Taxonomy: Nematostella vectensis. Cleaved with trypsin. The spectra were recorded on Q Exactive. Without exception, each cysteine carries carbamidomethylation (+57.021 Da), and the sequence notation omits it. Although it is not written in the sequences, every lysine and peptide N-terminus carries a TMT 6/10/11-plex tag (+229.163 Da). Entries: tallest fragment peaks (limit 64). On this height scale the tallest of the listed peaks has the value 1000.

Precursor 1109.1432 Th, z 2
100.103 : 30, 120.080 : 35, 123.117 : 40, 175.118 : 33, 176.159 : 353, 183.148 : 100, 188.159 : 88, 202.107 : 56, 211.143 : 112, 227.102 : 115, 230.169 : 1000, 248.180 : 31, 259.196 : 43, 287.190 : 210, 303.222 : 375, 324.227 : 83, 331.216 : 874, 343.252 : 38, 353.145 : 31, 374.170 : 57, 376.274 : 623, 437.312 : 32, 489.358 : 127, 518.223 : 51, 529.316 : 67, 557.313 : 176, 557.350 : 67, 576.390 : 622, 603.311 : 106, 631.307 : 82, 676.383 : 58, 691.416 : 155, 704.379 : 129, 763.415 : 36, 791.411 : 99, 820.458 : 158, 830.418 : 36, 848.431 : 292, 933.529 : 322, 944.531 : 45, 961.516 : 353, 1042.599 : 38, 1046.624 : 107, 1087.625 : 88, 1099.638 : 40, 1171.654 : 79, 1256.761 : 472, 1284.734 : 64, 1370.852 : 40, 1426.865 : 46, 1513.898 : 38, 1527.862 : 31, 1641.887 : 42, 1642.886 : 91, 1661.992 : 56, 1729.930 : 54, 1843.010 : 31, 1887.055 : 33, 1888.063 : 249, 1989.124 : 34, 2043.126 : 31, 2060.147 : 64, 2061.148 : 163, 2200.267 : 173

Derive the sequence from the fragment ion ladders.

Neutral mass 2216.272 Da (precursor m/z 1109.1432, 2+).

For the y series, read from the C-terminus and start from water plus a proton (19.018):
y1 376.274: +357.256 = K(+229.16)
y2 489.358: +113.084 = L/I
y3 576.390: +87.032 = S
y4 691.416: +115.026 = D
y5 820.458: +129.042 = E
y7 1046.624: +226.166 = tentatively L/I + L/I
y9 1256.761: +210.137 = a gap that could be L/I + P
y11 1426.865: +170.104 = a gap that could be A + V, or G + L/I
y12 1513.898: +87.033 = S
y(n) 1887.055: +373.157 = an open gap
The last y ion falls 330.22 short of MH+, which corresponds to T with the terminal +229.16

Series: b; read from: N-terminus; start: a proton (1.007):
b1 331.216: +330.209 = T with the terminal +229.16
b3 557.313: +226.097 = a gap that could be E + P
b4 704.379: +147.066 = F
b5 791.411: +87.032 = S
b6 848.431: +57.020 = G
b7 961.516: +113.085 = L/I
b9 1171.654: +210.138 = a gap that could be L/I + P
b10 1284.734: +113.080 = L/I
b(n) 1641.887: +357.153 = an open gap
Beyond the last b ion, up to the whole peptide (MH+, less water): 557.38 = an open gap

Across the two ladders, b 1284.734 to the complement of y 820.458: 113.09 = L/I

Combined: T(226.097 Da)FSGL(210.138 Da)LLEDSLK. These steps give only the mass of each gap. L = Leu or Ile.

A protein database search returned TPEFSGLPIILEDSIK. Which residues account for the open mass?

226.097 Da is PE, whose residues add up to 226.095.
210.138 Da is PI, whose residues add up to 210.137.
Whole peptide: calculated 2216.271 Da, measured 2216.272.

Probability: 0.99
What each peak is:
intact tag 230.17
b1 331.22
y1 376.27
y3 576.39
y9 1256.76
a1 303.22
b7 961.52
b6 848.43
b3 557.31
y5 820.46
y4 691.42
b4 704.38
y2 489.36
int PE 227.10
int LP 211.14
y7 1046.62
int LP-CO 183.15
b5 791.41
int LPI 324.23
int PEFSGL 631.31
b9 1171.65
a3 529.32
b10 1284.73
a4 676.38
int PEF 374.17
int PEFSG 518.22
y11 1426.87
b13 1641.89
y12 1513.90
b6-H2O 830.42
a5 763.42
Imm-F 120.08
y15 1887.06
int LPII 437.31